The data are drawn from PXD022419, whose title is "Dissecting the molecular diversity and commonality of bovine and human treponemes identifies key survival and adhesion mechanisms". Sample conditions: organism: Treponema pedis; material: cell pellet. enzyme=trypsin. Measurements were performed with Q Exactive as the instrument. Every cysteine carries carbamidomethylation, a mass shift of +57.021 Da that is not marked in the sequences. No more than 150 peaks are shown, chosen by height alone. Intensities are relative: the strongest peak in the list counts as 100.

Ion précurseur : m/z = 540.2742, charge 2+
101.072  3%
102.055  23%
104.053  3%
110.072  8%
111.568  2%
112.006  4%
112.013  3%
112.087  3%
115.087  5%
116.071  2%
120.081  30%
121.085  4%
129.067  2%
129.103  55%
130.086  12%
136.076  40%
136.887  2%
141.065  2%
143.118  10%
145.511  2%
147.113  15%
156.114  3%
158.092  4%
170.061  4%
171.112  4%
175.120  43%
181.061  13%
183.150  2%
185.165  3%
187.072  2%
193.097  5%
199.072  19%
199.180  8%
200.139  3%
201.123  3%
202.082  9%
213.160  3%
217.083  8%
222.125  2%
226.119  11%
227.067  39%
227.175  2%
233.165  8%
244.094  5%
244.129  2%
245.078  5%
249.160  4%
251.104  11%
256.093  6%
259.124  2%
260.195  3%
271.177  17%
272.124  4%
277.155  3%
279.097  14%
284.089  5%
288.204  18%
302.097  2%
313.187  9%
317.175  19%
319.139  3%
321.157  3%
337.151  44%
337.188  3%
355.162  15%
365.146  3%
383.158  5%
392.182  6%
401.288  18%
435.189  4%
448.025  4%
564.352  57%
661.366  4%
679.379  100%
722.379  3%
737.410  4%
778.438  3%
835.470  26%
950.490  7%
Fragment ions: 175.12: y1 +R, 288.20: y2 +L, 401.29: y3 +I, 564.35: y4 +Y, 679.38: y5 +D, 835.47: y7 +GV, 950.49: y8 +D, 245.08: b2 +ED, 302.10: b3 +G, 158.09: y1-NH3, 271.18: y2-NH3, 661.37: y5-H2O, 227.07: b2-H2O, 284.09: b3-H2O, 383.16: b4-H2O, 102.06: a1, 217.08: a2, 199.18: internal IL-CO, 227.18: internal IL, 249.16: internal YI-CO, 251.10: internal DY-CO, 272.12: internal DGV, 277.16: internal YI, 279.10: internal DY, 392.18: internal DYI, 435.19: internal GVDY, 112.09: imm(R-NH3), 136.08: imm(Y)
Candidate sequences:
1. EDGVDYILR	0.99
Mods: none | Formula: C47H74N12O17 | Calculated monoisotopic mass: 1078.5295 Da | Precursor mass error: +4.0 ppm | Intensity explained: 55% | Bond coverage: 8 of 8 | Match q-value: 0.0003 | Order not fixed by the main ion series: none